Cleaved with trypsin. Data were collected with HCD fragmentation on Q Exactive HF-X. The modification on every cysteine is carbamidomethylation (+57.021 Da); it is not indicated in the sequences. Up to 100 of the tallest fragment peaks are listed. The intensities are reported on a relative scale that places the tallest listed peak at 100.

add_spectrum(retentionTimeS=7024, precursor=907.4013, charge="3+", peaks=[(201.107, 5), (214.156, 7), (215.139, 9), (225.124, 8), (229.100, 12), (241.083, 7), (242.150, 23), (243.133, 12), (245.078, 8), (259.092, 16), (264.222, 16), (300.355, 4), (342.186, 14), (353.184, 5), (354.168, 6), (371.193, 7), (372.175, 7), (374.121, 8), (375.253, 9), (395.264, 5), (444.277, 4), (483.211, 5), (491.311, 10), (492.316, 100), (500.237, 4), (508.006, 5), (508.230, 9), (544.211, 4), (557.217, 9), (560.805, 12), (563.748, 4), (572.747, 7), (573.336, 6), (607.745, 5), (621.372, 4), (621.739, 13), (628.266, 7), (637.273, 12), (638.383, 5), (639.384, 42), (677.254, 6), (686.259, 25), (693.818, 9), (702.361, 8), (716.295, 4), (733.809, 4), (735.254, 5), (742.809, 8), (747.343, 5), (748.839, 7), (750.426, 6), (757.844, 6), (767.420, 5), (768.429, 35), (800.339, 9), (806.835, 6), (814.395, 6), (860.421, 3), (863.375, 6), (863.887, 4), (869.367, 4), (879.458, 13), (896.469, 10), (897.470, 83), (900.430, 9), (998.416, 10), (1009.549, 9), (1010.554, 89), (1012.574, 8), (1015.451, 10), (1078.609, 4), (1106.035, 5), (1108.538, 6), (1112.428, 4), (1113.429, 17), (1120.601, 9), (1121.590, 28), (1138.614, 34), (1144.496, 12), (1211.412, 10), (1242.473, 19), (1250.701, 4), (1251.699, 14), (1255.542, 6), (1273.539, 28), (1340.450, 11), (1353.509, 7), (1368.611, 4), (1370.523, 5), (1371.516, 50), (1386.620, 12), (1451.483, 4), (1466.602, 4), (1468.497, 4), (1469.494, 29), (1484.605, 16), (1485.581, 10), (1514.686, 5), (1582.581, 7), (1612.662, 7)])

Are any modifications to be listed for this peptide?
Yes, it is modified: a SILAC label on K1, phosphorylation on S4, phosphorylation on S7 and a SILAC label on K21.

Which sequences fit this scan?
K(+4)ELS(ph)EES(ph)EDEELQLEEFPMLK(+4)
Probability: 99%
Other candidates: none

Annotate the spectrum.
y4 (492.316), y8 (1010.554), y7 (897.470), b11-H3PO4 (1371.516), y5 (639.384), y6 (768.429), y9 (1138.614), b11 (1469.494), y9-NH3 (1121.590), b11-H3PO4 2+ (686.259), internal LQ (242.150), b10-H3PO4 (1242.473), b9-H3PO4 (1113.429), y2 (264.222), internal EE (259.092), b12-H3PO4 (1484.605), internal PML (342.186), y10 (1251.699), y7-H2O (879.458), b10-H3PO4 2+ (621.739), y9-H2O 2+ (560.805), internal PM (229.100), internal EL (243.133), b10 (1340.450), b9 (1211.412), b9-H3PO4 2+ (557.217), b6 (800.339), b3 (375.253), y9-H2O (1120.601), internal EL-CO (215.139), internal EL-H2O (225.124), b12-H3PO4 2+ (742.809), internal EDE (374.121), internal ED (245.078), b6-H3PO4 (702.361), internal EEL (372.175), internal ELQ (371.193), b13-H3PO4 (1612.662), internal EE-H2O (241.083), b12 (1582.581), internal LQ-CO (214.156), b14-H3PO4 2+ (863.375), b13-H3PO4 2+ (806.835), internal EEL-H2O (354.168), y3 (395.264), internal ELQ-H2O (353.184), b11 2+ (735.254), internal PM-CO (201.107), b7-H3PO4 (869.367), internal EELQ (500.237), b4-H3PO4 (444.277), b11-H2O (1451.483)

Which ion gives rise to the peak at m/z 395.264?
What appears at m/z 395.264 is y3, namely the last 3 residues (MLK), charge 1+.

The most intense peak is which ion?
The peak at m/z 492.316 is assigned to y4, which represents the last 4 residues (PMLK), charge 1+.

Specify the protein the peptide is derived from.
DnaJ homolog subfamily C member 2 (DNAJC2, Q99543), residues 57 to 77.

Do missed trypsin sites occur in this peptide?
Zero missed sites.